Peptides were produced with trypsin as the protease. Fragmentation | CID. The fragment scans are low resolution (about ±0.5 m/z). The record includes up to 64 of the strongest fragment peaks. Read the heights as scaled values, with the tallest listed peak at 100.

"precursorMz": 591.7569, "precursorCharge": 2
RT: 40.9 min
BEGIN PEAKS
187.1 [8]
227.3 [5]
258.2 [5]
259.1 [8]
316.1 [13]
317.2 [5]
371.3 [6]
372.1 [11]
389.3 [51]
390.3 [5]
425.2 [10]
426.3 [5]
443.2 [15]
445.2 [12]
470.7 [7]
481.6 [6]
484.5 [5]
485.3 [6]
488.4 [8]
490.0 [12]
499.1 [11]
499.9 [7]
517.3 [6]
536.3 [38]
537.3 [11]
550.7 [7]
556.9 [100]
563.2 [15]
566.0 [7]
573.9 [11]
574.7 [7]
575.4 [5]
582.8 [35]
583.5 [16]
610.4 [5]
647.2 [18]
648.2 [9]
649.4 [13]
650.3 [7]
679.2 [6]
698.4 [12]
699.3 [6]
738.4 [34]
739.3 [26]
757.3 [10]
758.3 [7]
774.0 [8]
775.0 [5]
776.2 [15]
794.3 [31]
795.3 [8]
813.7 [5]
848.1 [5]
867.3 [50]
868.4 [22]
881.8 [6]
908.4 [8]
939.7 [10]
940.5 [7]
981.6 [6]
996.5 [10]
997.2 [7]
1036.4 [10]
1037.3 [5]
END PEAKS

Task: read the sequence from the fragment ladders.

Precursor (2+) at m/z 591.7569: neutral mass 1181.499 Da.

The y-ion series, read from the C-terminus, with a start of 19.018 (water plus a proton):
y(n) 389.3: +370.3 = unidentified residues
y(n) 536.3: +147.0 = F
y(n) 738.4: +202.1 = possibly A + M, or D + S, or T + T
y(n) 867.3: +128.9 = E
y(n) 996.5: +129.2 = E
Spacing between the final y ion and MH+: 186.0 = possibly W, or A + D, or E + G, or S + V

Stepping through the b ions from the N-terminus, beginning from a proton (1.007):
b(n) 187.1: +186.1 = possibly W, or A + D, or E + G, or S + V
b(n) 316.1: +129.0 = E
b(n) 445.2: +129.1 = E
b(n) 647.2: +202.0 = possibly A + M, or D + S, or T + T
b(n) 794.3: +147.1 = F
b(n) 908.4: +114.1 = N
b(n) 1036.4: +128.0 = K/Q
From the end of the b ladder to the whole peptide (MH+, less water): 128.1 = K/Q

Reading, N- to C-terminus: [186.1]EE[202.0]FN(K/Q)(K/Q) (unresolved stretches are given as masses).

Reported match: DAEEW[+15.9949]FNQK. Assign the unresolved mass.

Gap 186.1 -> DA (186.064)
Gap 202.0 -> W[+15.9949] (202.074)
The whole peptide comes to 1181.499 Da, against 1181.499 measured.

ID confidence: 0.90
Peak labels:
mz,ion
187.1,b2
258.2,y2-17
316.1,b3
372.1,y3-17
389.3,y3
390.3,y3 M+1
425.2,y6-18^2+
445.2,b4
536.3,y4
537.3,y4 M+1
582.8,precursor-18^2+
647.2,b5
648.2,b5 M+1
738.4,y5
776.2,b6-18
794.3,b6
795.3,b6 M+1
867.3,y6
868.4,y6 M+1
908.4,b7
996.5,y7
1036.4,b8
1037.3,b8 M+1